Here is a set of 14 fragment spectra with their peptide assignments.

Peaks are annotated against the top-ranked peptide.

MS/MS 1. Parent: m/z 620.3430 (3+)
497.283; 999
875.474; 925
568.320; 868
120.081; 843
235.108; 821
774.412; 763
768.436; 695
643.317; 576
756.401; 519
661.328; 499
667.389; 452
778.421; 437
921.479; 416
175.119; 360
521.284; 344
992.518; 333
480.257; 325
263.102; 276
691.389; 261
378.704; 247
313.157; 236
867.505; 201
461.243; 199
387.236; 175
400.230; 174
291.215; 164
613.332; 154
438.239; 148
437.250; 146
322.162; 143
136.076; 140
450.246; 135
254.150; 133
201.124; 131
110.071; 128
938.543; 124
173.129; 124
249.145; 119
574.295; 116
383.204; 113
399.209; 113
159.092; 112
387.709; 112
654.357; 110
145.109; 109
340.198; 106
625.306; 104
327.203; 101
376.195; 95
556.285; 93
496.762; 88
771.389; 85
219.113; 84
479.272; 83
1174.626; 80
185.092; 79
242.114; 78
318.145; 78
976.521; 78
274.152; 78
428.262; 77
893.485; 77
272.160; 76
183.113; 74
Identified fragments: 175.119 (y1); 400.230 (y4); 497.283 (y5); 249.145 (y5^2+); 568.320 (y6); 667.389 (y7); 768.436 (y8); 867.505 (y9); 938.543 (y10); 376.195 (b3); 574.295 (b5); 661.328 (b6); 774.412 (b7); 921.479 (b8); 992.518 (b9); 383.204 (y4-NH3); 480.257 (y5-NH3); 556.285 (b5-H2O); 643.317 (b6-H2O); 756.401 (b7-H2O); 1174.626 (b11-H2O); 893.485 (a8); 173.129 (int SL-CO); 183.113 (int SL-H2O); 201.124 (int SL); 219.113 (int FA); 242.114 (int SGP); 254.150 (int AVT-H2O); 272.160 (int AVT); 120.081 (imm F); 145.109 (cleaved tag)
Peptide: [+144.1021]-SSGPTSLFAVTVAPPGAR
Estimated probability: 0.99

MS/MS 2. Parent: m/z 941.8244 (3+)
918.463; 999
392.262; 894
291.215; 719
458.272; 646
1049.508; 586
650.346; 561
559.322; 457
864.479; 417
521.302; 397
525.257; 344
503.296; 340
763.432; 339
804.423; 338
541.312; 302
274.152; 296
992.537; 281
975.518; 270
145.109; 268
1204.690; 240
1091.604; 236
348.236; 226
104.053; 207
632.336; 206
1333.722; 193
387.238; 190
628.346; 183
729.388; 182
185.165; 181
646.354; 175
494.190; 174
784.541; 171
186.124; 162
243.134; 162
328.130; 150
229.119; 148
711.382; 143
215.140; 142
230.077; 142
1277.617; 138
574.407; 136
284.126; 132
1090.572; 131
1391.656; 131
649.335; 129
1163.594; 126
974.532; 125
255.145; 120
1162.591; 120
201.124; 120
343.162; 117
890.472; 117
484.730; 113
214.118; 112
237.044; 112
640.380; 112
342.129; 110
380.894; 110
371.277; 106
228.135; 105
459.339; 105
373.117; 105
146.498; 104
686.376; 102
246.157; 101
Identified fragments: 291.215 (y1); 392.262 (y2); 521.302 (y3); 650.346 (y4); 763.432 (y5); 864.479 (y6); 992.537 (y7); 1091.604 (y8); 1204.690 (y9); 1333.722 (y10); 274.152 (b1); 387.238 (b2); 458.272 (b3); 559.322 (b4); 646.354 (b5); 804.423 (b7); 918.463 (b8); 1049.508 (b9); 1162.591 (b10); 1277.617 (b11); 1391.656 (b12); 503.296 (y3-H2O); 632.336 (y4-H2O); 974.532 (y7-H2O); 975.518 (y7-NH3); 541.312 (b4-H2O); 628.346 (b5-H2O); 729.388 (b6-H2O); 246.157 (a1); 890.472 (a8); 186.124 (int NV-CO); 201.124 (int LD-CO); 214.118 (int NV); 215.140 (int TL); 228.135 (int VQ); 229.119 (int LD); 230.077 (int DN); 243.134 (int EL); 343.162 (int LDN); 104.053 (imm M); 145.109 (cleaved tag); 1163.594 (b10 M+1)
Peptide: [+144.1021]-ELATSTGNMLDNVELVQTLEETK[+144.1021]
Estimated probability: 0.99

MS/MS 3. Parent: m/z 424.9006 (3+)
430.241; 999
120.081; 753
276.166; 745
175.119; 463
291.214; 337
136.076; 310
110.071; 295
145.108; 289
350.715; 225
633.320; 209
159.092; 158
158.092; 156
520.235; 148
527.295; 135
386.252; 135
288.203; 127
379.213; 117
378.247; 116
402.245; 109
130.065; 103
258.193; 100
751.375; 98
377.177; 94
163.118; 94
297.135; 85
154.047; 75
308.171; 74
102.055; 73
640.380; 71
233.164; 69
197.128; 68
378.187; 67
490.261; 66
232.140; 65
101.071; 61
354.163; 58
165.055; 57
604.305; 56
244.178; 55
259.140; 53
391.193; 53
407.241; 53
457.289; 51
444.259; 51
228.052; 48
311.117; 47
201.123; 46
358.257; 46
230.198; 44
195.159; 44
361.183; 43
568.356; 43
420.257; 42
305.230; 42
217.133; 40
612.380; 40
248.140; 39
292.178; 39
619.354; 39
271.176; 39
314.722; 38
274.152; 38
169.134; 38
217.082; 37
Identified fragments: 175.119 (y1); 276.166 (y2); 391.193 (y3); 520.235 (y4); 633.320 (y5); 258.193 (b1); 430.241 (b3); 527.295 (b4); 640.380 (b5); 158.092 (y1-NH3); 259.140 (y2-NH3); 230.198 (a1); 402.245 (a3); 612.380 (a5); 102.055 (imm E); 145.108 (cleaved tag)
Peptide: [+144.1021]-LGDPLLEDTR
Estimated probability: 0.99

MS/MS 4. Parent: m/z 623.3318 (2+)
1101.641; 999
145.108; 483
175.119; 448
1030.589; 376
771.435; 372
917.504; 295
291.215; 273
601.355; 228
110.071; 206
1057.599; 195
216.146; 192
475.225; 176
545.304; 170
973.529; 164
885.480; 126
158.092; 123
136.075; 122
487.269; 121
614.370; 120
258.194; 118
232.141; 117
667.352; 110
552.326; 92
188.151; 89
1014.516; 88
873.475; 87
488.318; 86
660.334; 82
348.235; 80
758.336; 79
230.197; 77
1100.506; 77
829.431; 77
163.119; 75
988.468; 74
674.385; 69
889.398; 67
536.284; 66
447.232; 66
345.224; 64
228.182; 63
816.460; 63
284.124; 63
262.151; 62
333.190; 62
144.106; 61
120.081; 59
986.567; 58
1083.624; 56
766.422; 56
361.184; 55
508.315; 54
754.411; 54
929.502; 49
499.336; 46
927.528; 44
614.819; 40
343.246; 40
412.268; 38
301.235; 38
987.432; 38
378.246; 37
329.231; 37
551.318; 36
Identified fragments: 175.119 (y1); 488.318 (y4); 674.385 (y6); 771.435 (y7); 885.480 (y8); 1014.516 (y9); 232.141 (b1); 361.184 (b2); 475.225 (b3); 758.336 (b6); 158.092 (y1-NH3); 754.411 (y7-NH3); 333.190 (a2); 447.232 (a3); 614.819 (precursor-NH3^2+); 284.124 (int PGE); 145.108 (cleaved tag)
Peptide: [+144.1021]-SENPGEISLR
Estimated probability: 0.99

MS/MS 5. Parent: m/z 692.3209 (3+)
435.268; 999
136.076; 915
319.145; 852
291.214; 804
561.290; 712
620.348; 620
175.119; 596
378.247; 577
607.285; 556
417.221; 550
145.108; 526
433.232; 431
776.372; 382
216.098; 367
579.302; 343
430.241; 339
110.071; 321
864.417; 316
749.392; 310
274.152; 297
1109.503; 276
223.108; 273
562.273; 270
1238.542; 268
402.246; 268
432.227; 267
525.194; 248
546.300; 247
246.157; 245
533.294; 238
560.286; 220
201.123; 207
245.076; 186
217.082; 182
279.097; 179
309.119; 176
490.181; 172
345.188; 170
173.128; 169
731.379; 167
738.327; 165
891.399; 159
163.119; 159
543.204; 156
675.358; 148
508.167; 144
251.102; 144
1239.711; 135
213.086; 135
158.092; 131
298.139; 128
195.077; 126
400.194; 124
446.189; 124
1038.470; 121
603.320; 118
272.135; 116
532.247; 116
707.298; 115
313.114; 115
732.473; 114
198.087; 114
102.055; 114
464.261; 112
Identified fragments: 291.214 (y1); 378.247 (y2); 435.268 (y3); 620.348 (y5); 749.392 (y6); 864.417 (y7); 446.189 (b4); 546.300 (y4-NH3); 603.320 (y5-NH3); 731.379 (y6-H2O); 213.086 (b2-H2O); 543.204 (b5-H2O); 102.055 (a1); 136.076 (imm Y); 145.108 (cleaved tag)
Peptide: [+42.0106]-STNTDLSLSSYDEGQGSK[+144.1021]
Estimated probability: 0.90

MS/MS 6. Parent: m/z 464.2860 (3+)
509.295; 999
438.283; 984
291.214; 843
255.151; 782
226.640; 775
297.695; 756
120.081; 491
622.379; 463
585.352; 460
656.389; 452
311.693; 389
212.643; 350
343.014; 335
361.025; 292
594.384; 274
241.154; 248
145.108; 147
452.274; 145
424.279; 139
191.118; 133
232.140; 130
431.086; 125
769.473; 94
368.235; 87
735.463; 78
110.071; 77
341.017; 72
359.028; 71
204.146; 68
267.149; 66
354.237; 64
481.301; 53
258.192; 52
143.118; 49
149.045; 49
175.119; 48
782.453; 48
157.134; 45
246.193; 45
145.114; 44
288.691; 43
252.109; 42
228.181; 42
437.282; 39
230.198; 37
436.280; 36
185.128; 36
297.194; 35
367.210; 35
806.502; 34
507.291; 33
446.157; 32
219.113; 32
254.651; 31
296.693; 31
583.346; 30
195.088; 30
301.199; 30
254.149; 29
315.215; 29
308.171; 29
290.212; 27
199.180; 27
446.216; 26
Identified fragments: 291.214 (y1); 438.283 (y2); 585.352 (y3); 656.389 (y4); 769.473 (y5); 258.192 (b1); 315.215 (b2); 452.274 (b3); 226.640 (b3^2+); 509.295 (b4); 255.151 (b4^2+); 622.379 (b5); 311.693 (b5^2+); 735.463 (b6); 368.235 (b6^2+); 806.502 (b7); 230.198 (a1); 424.279 (a3); 481.301 (a4); 594.384 (a5); 157.134 (int LA-CO); 185.128 (int LA); 191.118 (int AF-CO); 195.088 (int GH); 219.113 (int AF); 252.109 (int GHG); 308.171 (int HGL); 110.071 (imm H); 120.081 (imm F); 145.108 (cleaved tag)
Peptide: [+144.1021]-LGHGLLAFFK[+144.1021]
Estimated probability: 0.99

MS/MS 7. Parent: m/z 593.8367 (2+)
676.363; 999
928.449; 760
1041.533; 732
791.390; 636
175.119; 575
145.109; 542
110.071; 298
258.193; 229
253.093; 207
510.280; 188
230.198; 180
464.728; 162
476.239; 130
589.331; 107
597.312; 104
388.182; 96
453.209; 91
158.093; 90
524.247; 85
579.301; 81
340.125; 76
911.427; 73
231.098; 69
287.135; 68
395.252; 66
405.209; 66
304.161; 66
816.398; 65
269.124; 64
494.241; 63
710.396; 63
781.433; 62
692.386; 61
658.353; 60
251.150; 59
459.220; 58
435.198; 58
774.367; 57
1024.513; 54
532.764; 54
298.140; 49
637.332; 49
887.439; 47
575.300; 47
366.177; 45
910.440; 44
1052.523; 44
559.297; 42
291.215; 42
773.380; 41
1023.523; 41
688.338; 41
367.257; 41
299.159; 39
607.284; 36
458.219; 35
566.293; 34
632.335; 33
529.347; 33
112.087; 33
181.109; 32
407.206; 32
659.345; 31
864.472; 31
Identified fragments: 175.119 (y1); 559.297 (y4); 688.338 (y5); 816.398 (y6); 258.193 (b1); 158.093 (y1-NH3); 230.198 (a1); 112.087 (imm R-NH3); 145.109 (cleaved tag)
Peptide: [+144.1021]-IIQEQQQR
Estimated probability: 0.90

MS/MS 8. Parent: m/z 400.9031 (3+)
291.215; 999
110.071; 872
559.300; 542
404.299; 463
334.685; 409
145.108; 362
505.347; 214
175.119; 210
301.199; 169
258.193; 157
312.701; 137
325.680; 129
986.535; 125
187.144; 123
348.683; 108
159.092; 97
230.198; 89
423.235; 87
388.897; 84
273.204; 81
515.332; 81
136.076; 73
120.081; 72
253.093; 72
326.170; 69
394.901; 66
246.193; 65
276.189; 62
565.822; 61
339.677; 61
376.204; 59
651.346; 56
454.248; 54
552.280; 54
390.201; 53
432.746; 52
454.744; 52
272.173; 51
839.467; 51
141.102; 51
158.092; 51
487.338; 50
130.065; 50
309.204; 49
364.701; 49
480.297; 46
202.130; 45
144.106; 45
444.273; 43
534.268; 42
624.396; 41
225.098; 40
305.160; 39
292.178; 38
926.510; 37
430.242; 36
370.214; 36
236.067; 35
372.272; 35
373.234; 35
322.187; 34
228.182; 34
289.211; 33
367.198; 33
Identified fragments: 291.215 (y1); 404.299 (y2); 505.347 (y3); 258.193 (b1); 444.273 (b2); 559.300 (b3); 348.683 (b4^2+); 273.204 (y1-H2O); 487.338 (y3-H2O); 624.396 (y4-H2O); 312.701 (y4-H2O^2+); 370.214 (y5-H2O^2+); 339.677 (b4-H2O^2+); 390.201 (b5-H2O^2+); 230.198 (a1); 394.901 (precursor-H2O^3+); 225.098 (int DH-CO); 253.093 (int DH); 110.071 (imm H); 159.092 (imm W); 145.108 (cleaved tag)
Peptide: [+144.1021]-IWDHTIK[+144.1021]
Estimated probability: 0.99

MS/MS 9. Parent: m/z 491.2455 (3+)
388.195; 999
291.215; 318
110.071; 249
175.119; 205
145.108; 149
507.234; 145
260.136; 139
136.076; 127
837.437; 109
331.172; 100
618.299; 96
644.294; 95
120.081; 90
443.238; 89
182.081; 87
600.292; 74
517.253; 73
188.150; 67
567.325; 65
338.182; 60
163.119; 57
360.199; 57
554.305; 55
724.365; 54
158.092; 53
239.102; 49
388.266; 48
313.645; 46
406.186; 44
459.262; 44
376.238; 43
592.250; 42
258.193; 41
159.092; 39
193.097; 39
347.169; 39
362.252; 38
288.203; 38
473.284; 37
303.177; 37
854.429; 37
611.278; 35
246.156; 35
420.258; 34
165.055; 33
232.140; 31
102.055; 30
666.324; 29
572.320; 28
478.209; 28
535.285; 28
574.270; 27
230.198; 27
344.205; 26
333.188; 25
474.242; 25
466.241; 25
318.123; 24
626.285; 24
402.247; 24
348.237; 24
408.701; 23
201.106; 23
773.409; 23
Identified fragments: 175.119 (y1); 406.186 (y3); 507.234 (y4); 644.294 (y5); 854.429 (y7); 517.253 (b3); 618.299 (b4); 158.092 (y1-NH3); 318.123 (y2-NH3); 626.285 (y5-H2O); 313.645 (y5-H2O^2+); 600.292 (b4-H2O); 474.242 (b7-H2O^2+); 102.055 (imm E); 110.071 (imm H); 159.092 (imm W); 145.108 (cleaved tag)
Peptide: [+144.1021]-WGETPLHTAC[+57.0215]R
Estimated probability: 0.99

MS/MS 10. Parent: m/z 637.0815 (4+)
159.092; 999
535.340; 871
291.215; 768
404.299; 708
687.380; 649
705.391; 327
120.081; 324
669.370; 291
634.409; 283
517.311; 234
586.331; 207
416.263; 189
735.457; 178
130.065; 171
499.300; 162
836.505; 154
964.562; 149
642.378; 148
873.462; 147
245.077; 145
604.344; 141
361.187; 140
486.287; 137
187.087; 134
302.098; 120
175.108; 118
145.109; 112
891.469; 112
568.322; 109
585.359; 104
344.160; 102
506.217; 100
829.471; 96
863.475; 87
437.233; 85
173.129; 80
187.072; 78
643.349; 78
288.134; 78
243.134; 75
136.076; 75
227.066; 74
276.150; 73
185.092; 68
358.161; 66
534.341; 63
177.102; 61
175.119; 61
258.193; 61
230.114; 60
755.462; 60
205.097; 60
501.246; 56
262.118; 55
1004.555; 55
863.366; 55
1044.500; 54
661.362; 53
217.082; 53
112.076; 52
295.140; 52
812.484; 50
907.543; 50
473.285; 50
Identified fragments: 291.215 (y1); 404.299 (y2); 535.340 (y3); 634.409 (y4); 735.457 (y5); 836.505 (y6); 907.543 (y7); 964.562 (y8); 258.193 (b1); 416.263 (b3); 517.311 (b4); 604.344 (b5); 705.391 (b6); 891.469 (b7); 1004.555 (b8); 499.300 (b4-H2O); 586.331 (b5-H2O); 687.380 (b6-H2O); 873.462 (b7-H2O); 863.475 (a7); 177.102 (int GF-CO); 187.072 (int EG); 205.097 (int GF); 217.082 (int ED-CO); 227.066 (int ED-H2O); 230.114 (int GAT); 243.134 (int LE); 245.077 (int ED); 262.118 (int GFG); 288.134 (int TW); 302.098 (int DEG); 358.161 (int LED); 120.081 (imm F); 159.092 (imm W); 145.109 (cleaved tag)
Peptide: [+144.1021]-LSATSTWLEDEGFGATTVMLK[+144.1021]
Estimated probability: 0.99

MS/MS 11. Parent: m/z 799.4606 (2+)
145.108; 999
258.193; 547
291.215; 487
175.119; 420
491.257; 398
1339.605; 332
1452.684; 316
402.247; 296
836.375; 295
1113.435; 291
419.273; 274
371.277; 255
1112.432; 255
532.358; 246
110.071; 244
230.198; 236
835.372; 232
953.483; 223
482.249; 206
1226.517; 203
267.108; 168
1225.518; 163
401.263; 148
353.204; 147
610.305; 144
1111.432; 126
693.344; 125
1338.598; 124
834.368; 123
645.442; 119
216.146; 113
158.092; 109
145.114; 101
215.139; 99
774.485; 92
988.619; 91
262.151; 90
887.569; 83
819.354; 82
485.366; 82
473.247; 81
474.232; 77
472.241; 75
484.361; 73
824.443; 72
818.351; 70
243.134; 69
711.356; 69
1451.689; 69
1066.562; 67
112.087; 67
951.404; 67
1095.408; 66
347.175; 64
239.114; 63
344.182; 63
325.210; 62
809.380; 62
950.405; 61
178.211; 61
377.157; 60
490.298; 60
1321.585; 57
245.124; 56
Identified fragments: 291.215 (y1); 419.273 (y2); 532.358 (y3); 645.442 (y4); 774.485 (y5); 887.569 (y6); 988.619 (y7); 216.146 (b1); 353.204 (b2); 482.249 (b3); 610.305 (b4); 711.356 (b5); 824.443 (b6); 953.483 (b7); 1066.562 (b8); 401.263 (y2-H2O); 402.247 (y2-NH3); 693.344 (b5-H2O); 347.175 (b5-H2O^2+); 325.210 (a2); 344.182 (int TLE); 472.241 (int EQTL); 110.071 (imm H); 145.108 (cleaved tag)
Peptide: [+144.1021]-AHEQTLEIIQK[+144.1021]
Estimated probability: 0.99

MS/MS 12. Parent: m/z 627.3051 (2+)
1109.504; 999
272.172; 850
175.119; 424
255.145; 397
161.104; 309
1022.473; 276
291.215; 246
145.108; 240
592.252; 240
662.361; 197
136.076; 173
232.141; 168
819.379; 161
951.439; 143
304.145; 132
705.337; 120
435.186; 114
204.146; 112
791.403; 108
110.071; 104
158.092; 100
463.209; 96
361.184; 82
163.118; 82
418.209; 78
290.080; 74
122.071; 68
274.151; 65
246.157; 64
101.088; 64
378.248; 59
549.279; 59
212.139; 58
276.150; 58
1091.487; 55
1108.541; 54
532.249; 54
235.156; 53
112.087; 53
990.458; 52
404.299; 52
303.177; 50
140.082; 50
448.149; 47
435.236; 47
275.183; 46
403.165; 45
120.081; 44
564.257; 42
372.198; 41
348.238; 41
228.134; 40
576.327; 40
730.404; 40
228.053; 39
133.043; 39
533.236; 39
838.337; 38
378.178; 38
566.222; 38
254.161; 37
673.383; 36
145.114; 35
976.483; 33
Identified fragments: 175.119 (y1); 272.172 (y2); 435.236 (y3); 549.279 (y4); 662.361 (y5); 791.403 (y6); 951.439 (y7); 1022.473 (y8); 232.141 (b1); 303.177 (b2); 463.209 (b3); 592.252 (b4); 705.337 (b5); 819.379 (b6); 158.092 (y1-NH3); 254.161 (y2-H2O); 255.145 (y2-NH3); 418.209 (y3-NH3); 532.249 (y4-NH3); 204.146 (a1); 275.183 (a2); 564.257 (a4); 228.134 (int LN); 290.080 (int C[+57.0215]E); 403.165 (int C[+57.0215]EL); 112.087 (imm R-NH3); 133.043 (imm C(cam)); 136.076 (imm Y); 145.108 (cleaved tag)
Peptide: [+144.1021]-SAC[+57.0215]ELNYPR
Estimated probability: 0.99

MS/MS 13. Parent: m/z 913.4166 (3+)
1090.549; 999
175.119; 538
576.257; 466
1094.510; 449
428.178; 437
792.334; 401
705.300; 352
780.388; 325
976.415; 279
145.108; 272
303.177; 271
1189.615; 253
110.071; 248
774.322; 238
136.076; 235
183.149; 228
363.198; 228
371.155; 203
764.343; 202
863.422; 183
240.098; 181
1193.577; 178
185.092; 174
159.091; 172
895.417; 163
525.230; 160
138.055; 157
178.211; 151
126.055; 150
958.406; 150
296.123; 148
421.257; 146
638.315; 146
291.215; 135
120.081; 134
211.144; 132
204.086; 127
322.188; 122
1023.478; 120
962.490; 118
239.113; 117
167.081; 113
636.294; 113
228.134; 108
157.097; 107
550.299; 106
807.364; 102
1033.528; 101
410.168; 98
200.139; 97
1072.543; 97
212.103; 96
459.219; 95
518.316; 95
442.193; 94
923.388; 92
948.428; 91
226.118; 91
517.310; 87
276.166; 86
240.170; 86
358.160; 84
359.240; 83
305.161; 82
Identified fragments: 175.119 (y1); 322.188 (y2); 421.257 (y3); 550.299 (y4); 780.388 (y6); 895.417 (y7); 1023.478 (y8); 1094.510 (y9); 1193.577 (y10); 576.257 (b4); 705.300 (b5); 792.334 (b6); 976.415 (b8); 305.161 (y2-NH3); 774.322 (b6-H2O); 958.406 (b8-H2O); 948.428 (a8); 358.160 (int EEV); 442.193 (int PSEQ); 120.081 (imm F); 145.108 (cleaved tag)
Peptide: [+144.1021]-VGC[+57.0215]DESPSPSEQQVAQDTEEVFR
Estimated probability: 0.99

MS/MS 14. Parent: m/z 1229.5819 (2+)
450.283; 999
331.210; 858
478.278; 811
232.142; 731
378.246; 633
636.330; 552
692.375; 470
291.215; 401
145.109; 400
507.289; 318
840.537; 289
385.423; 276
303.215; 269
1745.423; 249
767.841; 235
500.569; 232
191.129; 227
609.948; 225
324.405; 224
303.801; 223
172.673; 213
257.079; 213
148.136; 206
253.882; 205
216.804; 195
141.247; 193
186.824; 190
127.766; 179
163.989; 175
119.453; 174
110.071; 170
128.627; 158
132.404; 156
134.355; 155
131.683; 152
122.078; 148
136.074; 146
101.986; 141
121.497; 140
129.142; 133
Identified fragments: 291.215 (y1); 378.246 (y2); 507.289 (y3); 636.330 (y4); 232.142 (b1); 331.210 (b2); 478.278 (b3); 692.375 (b5); 303.215 (a2); 450.283 (a3); 145.109 (cleaved tag)
Peptide: [+144.1021]-SVFVDNLDELNWMDEESK[+144.1021]
Estimated probability: 0.90

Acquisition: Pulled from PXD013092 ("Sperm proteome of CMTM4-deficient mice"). Sample: Mus musculus. The sample: material: sperm; itraq mix: Cmtm4 knockout and wild type. Enzyme: trypsin. Spectra from Q Exactive.